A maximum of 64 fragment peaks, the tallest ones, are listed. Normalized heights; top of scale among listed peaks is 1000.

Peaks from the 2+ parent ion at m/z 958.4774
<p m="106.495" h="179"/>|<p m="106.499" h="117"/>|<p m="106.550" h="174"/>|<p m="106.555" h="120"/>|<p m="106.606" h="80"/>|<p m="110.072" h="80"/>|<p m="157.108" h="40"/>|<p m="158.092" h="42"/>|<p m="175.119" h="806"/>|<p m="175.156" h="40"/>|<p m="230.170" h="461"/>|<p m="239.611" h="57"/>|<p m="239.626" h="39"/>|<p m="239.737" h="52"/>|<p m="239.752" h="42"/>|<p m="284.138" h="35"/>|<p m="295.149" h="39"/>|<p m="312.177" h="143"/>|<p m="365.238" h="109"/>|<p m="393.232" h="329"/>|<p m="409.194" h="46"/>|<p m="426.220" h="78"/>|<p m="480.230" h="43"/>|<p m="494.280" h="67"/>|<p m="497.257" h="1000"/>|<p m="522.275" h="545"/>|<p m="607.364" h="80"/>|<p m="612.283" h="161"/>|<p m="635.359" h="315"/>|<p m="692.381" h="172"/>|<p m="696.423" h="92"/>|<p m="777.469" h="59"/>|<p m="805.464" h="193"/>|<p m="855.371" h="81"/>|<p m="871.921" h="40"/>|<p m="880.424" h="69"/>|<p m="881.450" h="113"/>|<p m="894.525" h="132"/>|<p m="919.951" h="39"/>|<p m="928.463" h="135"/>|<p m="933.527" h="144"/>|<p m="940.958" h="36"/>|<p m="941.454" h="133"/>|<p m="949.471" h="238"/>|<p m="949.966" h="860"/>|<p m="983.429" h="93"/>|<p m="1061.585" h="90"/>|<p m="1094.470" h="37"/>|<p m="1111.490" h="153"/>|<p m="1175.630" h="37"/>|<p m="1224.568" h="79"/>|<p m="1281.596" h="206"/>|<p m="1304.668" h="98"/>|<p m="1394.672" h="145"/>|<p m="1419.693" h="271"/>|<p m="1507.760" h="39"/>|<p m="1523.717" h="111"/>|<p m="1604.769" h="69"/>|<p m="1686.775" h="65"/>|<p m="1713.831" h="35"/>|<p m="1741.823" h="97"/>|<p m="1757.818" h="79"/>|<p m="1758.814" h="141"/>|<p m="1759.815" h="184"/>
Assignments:
y1	175.119
y2	312.177
y3	426.220
y4	497.257
y5	612.283
y7	855.371
y8	983.429
y9	1111.490
y10	1224.568
y11	1281.596
y12	1394.672
y13	1523.717
b1	393.232
b2	522.275
b3	635.359
b4	692.381
b5	805.464
b6	933.527
b7	1061.585
b8	1175.630
b9	1304.668
b10	1419.693
b12	1604.769
b13	1741.823
y1-H2O	157.108
y1-NH3	158.092
y2-NH3	295.149
y3-NH3	409.194
y4-NH3	480.230
y9-NH3	1094.470
a1	365.238
a2	494.280
a3	607.364
a5	777.469
a13	1713.831
prec-H2O++	949.471
prec-NH3++	949.966
imm(H)	110.072
whole tag	230.170
Proposed sequence: (+229.16)-YELGLQQNEDANHR (0.99)
Formula: C78[13C]4H127N24[15N]O28 | Error: +0.8 ppm | Matched intensity: 77% | Bond coverage: 13 of 13 | Residues whose order the peaks leave open: none

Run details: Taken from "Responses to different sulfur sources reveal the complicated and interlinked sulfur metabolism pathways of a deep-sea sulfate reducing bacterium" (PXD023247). Organism of origin: Oceanidesulfovibrio marinus. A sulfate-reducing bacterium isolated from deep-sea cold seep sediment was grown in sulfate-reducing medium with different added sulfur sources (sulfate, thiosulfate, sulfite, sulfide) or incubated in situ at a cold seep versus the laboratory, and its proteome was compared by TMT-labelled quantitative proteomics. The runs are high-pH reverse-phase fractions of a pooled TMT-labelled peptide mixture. Experimental condition: run type: fraction series; strain: CS1; material: cells. The peptides come from proteins digested with trypsin. For these measurements the instrument was Q Exactive Plus and fragmentation was done by HCD.